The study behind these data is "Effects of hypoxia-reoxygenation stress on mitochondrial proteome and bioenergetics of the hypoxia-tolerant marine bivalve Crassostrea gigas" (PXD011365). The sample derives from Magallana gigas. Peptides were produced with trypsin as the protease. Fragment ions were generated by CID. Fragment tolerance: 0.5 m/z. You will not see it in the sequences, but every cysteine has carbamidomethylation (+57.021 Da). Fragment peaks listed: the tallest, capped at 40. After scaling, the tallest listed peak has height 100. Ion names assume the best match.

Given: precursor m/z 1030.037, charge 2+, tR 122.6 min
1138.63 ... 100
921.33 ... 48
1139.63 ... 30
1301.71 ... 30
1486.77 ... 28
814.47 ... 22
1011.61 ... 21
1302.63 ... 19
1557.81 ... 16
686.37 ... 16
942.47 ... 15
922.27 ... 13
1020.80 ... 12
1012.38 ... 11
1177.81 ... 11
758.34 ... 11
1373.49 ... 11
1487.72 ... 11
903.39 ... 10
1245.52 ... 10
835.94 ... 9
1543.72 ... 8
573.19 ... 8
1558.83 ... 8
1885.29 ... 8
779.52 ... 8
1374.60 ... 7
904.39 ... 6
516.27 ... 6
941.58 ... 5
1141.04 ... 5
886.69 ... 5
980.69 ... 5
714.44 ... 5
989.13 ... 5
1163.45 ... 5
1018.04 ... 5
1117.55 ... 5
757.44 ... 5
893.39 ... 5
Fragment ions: 516.27 y4; 686.37 y6 +GI; 757.44 y7 +A; 814.47 y8 +G; 942.47 y9 +Q; 1138.63 y11 +PV; 1301.71 y12 +Y; 1486.77 y14 +GQ; 1557.81 y15 +A; 779.52 y15++; 835.94 y16++ +I; 573.19 b5; 758.34 b7 +GQ; 921.33 b8 +Y; 1117.55 b10 +PV; 1245.52 b11 +Q; 1373.49 b13 +GA; 1543.72 b15 +GI; 903.39 b8-H2O; 893.39 a8; 1020.80 precursor-H2O++; 922.27 b8 iso1; 1139.63 y11 iso1; 1374.60 b13 iso1; 1487.72 y14 iso1; 1558.83 y15 iso1
Call: DCIIAGQYPVQGAGIDLIR
How sure: 0.99
Also possible: none found
PTMs: only the fixed ones | Share of listed intensity explained: 80% | Backbone bonds with an ion: 10 of 18 | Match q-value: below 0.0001 | Precursor neutral mass: 2058.059 Da | Residues the ladder does not order: D1-I3, G6-Q7, P9-V10, G14-I15, D16-R19